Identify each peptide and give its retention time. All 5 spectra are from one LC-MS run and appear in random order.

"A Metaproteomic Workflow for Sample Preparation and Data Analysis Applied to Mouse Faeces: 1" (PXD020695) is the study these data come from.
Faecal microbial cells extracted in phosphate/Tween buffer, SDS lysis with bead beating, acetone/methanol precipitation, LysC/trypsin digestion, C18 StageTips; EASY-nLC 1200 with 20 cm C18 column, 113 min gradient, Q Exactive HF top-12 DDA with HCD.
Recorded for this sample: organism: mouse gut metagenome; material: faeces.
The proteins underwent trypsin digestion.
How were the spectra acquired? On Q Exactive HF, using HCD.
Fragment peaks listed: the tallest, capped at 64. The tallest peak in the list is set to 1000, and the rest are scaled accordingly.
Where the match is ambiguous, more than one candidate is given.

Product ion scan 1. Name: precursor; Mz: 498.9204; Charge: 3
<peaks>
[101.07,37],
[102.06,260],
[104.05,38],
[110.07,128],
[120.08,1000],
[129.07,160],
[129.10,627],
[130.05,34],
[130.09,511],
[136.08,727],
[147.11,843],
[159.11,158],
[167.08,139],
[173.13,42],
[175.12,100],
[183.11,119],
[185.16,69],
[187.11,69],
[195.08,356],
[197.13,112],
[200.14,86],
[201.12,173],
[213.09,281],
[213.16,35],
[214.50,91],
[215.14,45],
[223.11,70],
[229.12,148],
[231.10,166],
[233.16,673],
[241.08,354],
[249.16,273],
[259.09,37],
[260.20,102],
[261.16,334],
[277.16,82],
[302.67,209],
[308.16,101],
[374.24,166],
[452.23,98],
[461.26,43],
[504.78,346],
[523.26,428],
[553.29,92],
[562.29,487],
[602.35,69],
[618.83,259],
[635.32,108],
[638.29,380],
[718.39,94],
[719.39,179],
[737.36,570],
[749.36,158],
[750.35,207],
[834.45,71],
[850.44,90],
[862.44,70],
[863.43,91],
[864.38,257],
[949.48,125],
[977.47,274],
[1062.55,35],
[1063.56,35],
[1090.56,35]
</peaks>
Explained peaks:
y1 +K: 147.11
y2 +I: 260.20
y3 +N: 374.24
y5 +LD: 602.35
y7(2+) +YR: 461.26
y8(2+) +S: 504.78
y9(2+) +D: 562.29
y10(2+) +L: 618.83
b2 +EE: 259.09
y1-H2O: 129.10
y1-NH3: 130.09
y9-H2O(2+): 553.29
b2-H2O: 241.08
a1: 102.06
a2: 231.10
Y immonium: 136.08
Candidate: EELDSYRLDNIK (very high, 99%)
RT: 44.9 min

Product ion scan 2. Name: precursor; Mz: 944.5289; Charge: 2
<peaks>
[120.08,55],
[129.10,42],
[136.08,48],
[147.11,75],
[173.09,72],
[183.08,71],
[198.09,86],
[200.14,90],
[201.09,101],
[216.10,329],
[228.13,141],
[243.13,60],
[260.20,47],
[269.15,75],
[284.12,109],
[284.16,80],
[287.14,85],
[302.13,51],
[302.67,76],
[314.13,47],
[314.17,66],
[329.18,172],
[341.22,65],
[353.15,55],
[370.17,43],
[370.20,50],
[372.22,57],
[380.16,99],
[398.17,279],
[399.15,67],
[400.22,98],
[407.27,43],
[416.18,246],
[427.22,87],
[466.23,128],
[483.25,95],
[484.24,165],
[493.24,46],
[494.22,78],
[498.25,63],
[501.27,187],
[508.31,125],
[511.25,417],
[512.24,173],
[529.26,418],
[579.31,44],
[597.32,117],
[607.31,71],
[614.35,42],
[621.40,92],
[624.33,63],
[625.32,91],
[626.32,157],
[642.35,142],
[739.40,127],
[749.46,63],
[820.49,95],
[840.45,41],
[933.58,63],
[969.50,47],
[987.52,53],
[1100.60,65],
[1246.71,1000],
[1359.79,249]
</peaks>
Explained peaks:
y1 +K: 147.11
y2 +L: 260.20
y3 +F: 407.27
y4 +T: 508.31
y5 +I: 621.40
y6 +Q: 749.46
y7 +A: 820.49
y8 +I: 933.58
y11 +PSE: 1246.71
y12 +L: 1359.79
b2 +EA: 201.09
b3 +T: 302.13
b4 +N: 416.18
b5 +I: 529.26
b6 +L: 642.35
b7 +P: 739.40
y1-H2O: 129.10
b2-H2O: 183.08
b3-H2O: 284.12
b4-H2O: 398.17
b4-NH3: 399.15
b5-H2O: 511.25
b5-NH3: 512.24
b6-H2O: 624.33
b6-NH3: 625.32
a2: 173.09
a5: 501.27
a6: 614.35
int(TN-H2O): 198.09
int(NI-CO): 200.14
int(TN): 216.10
int(NI): 228.13
int(EI): 243.13
int(ATN): 287.14
int(PSE): 314.13
int(EIA): 314.17
int(TNI): 329.18
int(NIL): 341.22
int(ATNI): 400.22
int(LPSE): 427.22
int(PSEIA): 498.25
int(PSEIAQ): 626.32
F immonium: 120.08
Candidate: EATNILPSEIAQITFLK (very high, 99%)
RT: 120.0 min

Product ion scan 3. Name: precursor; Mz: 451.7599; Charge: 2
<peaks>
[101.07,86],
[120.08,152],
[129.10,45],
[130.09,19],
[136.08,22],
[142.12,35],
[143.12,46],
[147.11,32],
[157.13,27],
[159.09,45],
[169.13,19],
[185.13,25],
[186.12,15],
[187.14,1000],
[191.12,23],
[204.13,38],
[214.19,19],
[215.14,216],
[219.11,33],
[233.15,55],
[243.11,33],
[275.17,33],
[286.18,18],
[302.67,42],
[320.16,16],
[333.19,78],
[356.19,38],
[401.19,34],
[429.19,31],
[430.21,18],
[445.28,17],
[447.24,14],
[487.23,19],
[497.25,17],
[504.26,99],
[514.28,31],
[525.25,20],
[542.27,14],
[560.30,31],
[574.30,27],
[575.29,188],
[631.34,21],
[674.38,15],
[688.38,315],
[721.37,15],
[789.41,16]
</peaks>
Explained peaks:
y1 +K: 147.11
y2 +W: 333.19
y3 +N: 447.24
y4 +G: 504.26
y5 +A: 575.29
y6 +I: 688.38
b2 +TI: 215.14
y1-H2O: 129.10
y1-NH3: 130.09
y3-NH3: 430.21
y4-NH3: 487.23
a2: 187.14
int(IA-CO): 157.13
int(IA): 185.13
int(AGN): 243.11
int(IAGN): 356.19
int(AGNW): 429.19
W immonium: 159.09
Candidate: TIIAGNWK (very high, 99%)
RT: 37.5 min

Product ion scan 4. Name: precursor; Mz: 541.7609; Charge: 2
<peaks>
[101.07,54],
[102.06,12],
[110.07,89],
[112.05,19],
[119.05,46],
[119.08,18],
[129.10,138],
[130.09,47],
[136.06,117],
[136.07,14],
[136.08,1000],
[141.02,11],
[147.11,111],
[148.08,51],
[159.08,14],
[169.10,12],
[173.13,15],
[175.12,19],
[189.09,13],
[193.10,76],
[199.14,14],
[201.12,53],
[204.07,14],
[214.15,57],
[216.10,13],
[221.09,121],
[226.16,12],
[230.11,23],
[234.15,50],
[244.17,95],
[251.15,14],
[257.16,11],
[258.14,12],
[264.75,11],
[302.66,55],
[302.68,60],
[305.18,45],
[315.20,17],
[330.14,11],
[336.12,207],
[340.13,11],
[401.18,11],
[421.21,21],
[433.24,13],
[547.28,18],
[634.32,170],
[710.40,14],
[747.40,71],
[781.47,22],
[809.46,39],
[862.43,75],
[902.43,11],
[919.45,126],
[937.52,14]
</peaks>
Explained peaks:
y1 +K: 147.11
y2 +S: 234.15
y3 +A: 305.18
y4 +Q: 433.24
y5 +N: 547.28
y6 +S: 634.32
y7 +L: 747.40
y8 +D: 862.43
y9 +G: 919.45
b2 +YG: 221.09
b3 +D: 336.12
y1-H2O: 129.10
y1-NH3: 130.09
y9-NH3: 902.43
a2: 193.10
int(AS): 159.08
int(LS-CO): 173.13
int(LS): 201.12
int(SNQ): 330.14
int(SNQA): 401.18
Q immonium: 101.07
Y immonium: 136.08
Candidate: YGDLSNQASK (very high, 99%)
RT: 11.2 min

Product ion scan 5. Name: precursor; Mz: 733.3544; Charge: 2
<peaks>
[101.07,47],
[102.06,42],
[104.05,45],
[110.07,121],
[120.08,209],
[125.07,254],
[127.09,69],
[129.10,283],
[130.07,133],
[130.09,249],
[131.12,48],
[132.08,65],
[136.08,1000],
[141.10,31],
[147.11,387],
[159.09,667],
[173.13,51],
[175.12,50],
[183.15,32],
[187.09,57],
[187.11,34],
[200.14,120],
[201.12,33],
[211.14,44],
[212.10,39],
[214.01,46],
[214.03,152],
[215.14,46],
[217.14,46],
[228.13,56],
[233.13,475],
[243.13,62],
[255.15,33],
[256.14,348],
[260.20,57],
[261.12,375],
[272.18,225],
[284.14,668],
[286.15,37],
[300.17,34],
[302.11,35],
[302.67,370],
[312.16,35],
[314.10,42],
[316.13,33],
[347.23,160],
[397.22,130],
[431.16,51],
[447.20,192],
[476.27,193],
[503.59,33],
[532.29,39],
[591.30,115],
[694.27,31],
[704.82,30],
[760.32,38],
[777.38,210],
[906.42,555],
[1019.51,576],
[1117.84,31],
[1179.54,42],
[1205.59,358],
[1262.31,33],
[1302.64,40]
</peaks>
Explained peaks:
y1 +K: 147.11
y2 +L: 260.20
y3 +S: 347.23
y4 +E: 476.27
y5 +D: 591.30
y6 +W: 777.38
y7 +E: 906.42
y8 +L: 1019.51
y9 +W: 1205.59
y10 +P: 1302.64
b2 +YP: 261.12
b3 +W: 447.20
y1-H2O: 129.10
y1-NH3: 130.09
a2: 233.13
int(SL-CO): 173.13
int(SL): 201.12
int(LE-CO): 215.14
int(LE): 243.13
int(PW-CO): 256.14
int(WL-CO): 272.18
int(PW): 284.14
int(WL): 300.17
int(WD): 302.11
int(EW): 316.13
int(PWL): 397.22
int(EWD): 431.16
E immonium: 102.06
Y immonium: 136.08
W immonium: 159.09
Candidate: YPWLEWDESLK (very high, 99%)
RT: 100.0 min